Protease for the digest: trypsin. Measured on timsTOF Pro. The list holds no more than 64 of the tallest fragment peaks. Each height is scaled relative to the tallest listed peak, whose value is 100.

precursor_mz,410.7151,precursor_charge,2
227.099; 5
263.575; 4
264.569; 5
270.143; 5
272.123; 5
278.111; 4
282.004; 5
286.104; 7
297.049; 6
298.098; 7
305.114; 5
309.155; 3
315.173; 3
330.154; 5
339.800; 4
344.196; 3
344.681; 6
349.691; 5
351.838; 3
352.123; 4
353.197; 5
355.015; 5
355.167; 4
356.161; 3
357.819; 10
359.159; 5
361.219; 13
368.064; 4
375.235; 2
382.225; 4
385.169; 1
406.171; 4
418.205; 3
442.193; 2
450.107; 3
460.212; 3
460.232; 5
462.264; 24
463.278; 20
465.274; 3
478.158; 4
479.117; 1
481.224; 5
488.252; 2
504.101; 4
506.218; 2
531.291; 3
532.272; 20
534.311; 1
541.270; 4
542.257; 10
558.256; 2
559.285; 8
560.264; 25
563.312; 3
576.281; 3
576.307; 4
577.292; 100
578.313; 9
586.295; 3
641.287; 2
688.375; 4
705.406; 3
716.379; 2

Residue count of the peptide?
A total of 7 residues.

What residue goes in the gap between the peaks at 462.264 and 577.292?
The gap amounts to 115.028; the matching residue is asparagine (N) with deamidation at residue mass 115.027.

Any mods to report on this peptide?
Yes, deamidation on N3.

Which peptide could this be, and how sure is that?
DKN[+0.9840]TSVR
Estimated confidence: 90%

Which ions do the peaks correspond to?
  361.219 y3
  462.264 y4
  577.292 y5
  353.197 y6^2
  359.159 b3
  460.212 b4
  344.196 y3-17
  559.285 y5-18
  560.264 y5-17
  688.375 y6-17
  344.681 y6-17^2
  227.099 b2-17
  442.193 b4-18

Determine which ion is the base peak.
mz=577.292; ion=y5; description=the last 5 residues (NTSVR), charge 1+

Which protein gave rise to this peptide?
Beta-barrel porin type 2 (CCNA_00162, A0A0H3C3X1), residues 33 to 39.

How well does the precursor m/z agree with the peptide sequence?
Computed m/z 410.7116, giving +8.5 ppm error.